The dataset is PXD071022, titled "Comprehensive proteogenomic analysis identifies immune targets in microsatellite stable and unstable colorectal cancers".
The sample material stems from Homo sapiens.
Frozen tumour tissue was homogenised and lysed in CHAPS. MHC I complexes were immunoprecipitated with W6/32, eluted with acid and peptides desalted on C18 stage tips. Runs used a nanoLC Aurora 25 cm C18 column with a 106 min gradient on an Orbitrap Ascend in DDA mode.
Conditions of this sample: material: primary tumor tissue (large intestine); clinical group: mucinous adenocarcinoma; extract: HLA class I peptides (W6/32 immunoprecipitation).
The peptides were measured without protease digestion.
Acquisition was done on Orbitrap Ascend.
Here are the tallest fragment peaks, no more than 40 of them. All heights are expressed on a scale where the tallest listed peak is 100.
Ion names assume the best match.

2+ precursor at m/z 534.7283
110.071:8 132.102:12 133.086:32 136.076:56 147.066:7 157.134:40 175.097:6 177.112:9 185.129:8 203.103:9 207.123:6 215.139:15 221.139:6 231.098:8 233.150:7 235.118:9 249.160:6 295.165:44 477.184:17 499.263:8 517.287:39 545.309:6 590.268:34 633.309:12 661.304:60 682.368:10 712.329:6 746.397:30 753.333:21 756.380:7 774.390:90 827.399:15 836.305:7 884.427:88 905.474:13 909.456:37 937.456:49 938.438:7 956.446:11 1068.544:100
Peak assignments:
- 132.102: y1
- 203.103: a2
- 215.139: y2-H2O
- 231.098: b2
- 233.150: y2
- 836.305: b7
Candidate peptides:
1. TENNFDDTI, 0.90
Mods: none
Chemical formula: C44H65N11O20
Share of listed intensity explained: 6%
Bonds covered: 3 of 8
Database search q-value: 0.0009
Measured neutral mass: 1067.442 Da
Likely co-fragmented peptide: ALSDHHIYL (2+, m/z 534.78): b2 185.129, y2 295.165, y4 545.309, b6 661.304, y5 682.368, b7 774.390, y7 884.427, b8 937.456